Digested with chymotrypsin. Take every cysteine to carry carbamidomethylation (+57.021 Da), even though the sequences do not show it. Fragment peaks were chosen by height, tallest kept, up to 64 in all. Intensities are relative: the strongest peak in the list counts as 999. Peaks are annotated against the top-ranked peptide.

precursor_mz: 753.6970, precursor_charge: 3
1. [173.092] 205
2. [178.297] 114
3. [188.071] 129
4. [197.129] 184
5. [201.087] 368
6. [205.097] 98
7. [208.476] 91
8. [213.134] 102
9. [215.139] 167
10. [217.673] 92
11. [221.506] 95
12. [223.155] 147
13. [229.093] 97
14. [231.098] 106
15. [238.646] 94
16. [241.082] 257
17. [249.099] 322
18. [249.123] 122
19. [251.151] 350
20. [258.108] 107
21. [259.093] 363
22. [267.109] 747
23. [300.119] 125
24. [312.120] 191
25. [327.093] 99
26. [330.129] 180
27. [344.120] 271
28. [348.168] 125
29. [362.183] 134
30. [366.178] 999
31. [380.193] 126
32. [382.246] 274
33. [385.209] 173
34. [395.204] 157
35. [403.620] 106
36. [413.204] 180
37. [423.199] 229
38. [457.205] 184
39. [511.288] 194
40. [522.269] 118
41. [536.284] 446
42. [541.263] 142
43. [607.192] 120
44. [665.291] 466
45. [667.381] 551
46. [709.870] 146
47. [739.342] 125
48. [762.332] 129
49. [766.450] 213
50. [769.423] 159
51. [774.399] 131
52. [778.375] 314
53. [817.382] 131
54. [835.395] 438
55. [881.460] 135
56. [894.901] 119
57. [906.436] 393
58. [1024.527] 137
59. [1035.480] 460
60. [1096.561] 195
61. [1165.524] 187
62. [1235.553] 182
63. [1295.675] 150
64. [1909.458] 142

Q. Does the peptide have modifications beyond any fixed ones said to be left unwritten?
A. None.

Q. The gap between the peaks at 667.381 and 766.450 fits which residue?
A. The residue matching the gap of 99.069 is valine (V), residue mass 99.068.

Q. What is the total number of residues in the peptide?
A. It contains 21 residues.

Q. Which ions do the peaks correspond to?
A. 382.25 = y3 | 511.29 = y4 | 667.38 = y6 | 766.45 = y7 | 1024.53 = y9 | 267.11 = b2 | 366.18 = b3 | 665.29 = b6 | 778.38 = b7 | 835.40 = b8 | 906.44 = b9 | 1035.48 = b10 | 1235.55 = b12 | 249.10 = b2-H2O | 348.17 = b3-H2O | 817.38 = b8-H2O | 173.09 = internal AE-CO | 197.13 = internal VP | 201.09 = internal AE | 223.16 = internal HL-CO | 231.10 = internal EE-CO | 241.08 = internal EE-H2O | 251.15 = internal HL | 258.11 = internal GAE | 259.09 = internal EE | 300.12 = internal PSD | 312.12 = internal AEE-H2O | 330.13 = internal AEE | 362.18 = internal EHL-H2O | 380.19 = internal EHL | 385.21 = internal EVGV | 413.20 = internal PSDI | 423.20 = internal GVEH | 541.26 = internal PSDIGA

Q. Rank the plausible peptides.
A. EHVPSDIGAEEAEEVGVEHLL (high, 99%)

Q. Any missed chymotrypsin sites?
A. Cleavage was missed after L20, for a total of 1.

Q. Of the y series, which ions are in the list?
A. y3, y4, y6, y7 and y9.

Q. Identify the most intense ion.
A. m/z 366.178 is assigned as b3, that is, the first 3 residues (EHV), charge 1+.